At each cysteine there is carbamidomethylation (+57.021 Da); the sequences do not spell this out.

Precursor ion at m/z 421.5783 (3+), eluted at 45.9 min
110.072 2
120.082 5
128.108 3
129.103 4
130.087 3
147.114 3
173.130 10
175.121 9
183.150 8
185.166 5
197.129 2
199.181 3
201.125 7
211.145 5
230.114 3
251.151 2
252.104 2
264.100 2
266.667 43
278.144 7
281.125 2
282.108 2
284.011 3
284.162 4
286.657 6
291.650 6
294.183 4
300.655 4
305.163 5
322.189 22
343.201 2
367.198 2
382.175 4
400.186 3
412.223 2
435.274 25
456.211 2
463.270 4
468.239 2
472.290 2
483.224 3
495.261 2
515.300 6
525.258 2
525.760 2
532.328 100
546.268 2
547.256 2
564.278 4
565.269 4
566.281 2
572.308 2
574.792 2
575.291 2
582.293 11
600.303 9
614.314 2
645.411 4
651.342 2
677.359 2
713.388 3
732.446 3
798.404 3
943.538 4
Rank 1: VTTQTSLPLFR (prob. 99%)
PTMs: none
Formula: C57H95N15O17
Bond coverage: 7 of 10
Protein match: Sorting nexin-1 (SNX1, Q13596)
Precursor neutral mass: 1261.713 Da
Ion assignments: y4 532.328, y4(2+) 266.667, y3 435.274, y2 322.189, a2 173.130, y1 175.121, b6-H2O 600.303, int(LP-CO) 183.150, b2 201.125, y4-NH3 515.300, F immonium 120.082, int(LP) 211.145, y2-NH3 305.163, y5 645.411, y8-H2O 943.538, b3-H2O 284.162, y6 732.446, int(TQ) 230.114, b7-H2O 713.388, b4-H2O 412.223

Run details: Sample organism: Homo sapiens. Protease used: trypsin. For these spectra the fragmentation method was HCD.